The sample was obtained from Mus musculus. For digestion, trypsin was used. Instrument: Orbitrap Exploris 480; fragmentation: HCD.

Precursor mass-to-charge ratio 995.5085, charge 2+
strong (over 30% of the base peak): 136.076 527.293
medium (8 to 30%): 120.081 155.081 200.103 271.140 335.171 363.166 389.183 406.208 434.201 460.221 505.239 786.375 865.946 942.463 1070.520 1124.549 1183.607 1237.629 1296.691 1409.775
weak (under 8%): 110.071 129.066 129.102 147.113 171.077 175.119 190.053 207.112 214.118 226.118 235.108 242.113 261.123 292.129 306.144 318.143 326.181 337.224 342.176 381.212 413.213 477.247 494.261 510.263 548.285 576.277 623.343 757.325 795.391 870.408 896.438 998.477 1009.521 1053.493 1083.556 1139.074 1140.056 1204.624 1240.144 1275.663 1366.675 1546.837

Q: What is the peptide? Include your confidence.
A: STAPGPLELDLTGDLESFK - 0.99

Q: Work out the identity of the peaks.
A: 120.08 immonium F; 129.10 y1-H2O; 147.11 y1; 171.08 b2-H2O; 242.11 b3-H2O; 381.21 y3; 623.34 y5; 795.39 y7; 865.95 y16 2+; 896.44 y8; 1009.52 y9; 1124.55 y10; 1237.63 y11; 1366.68 y12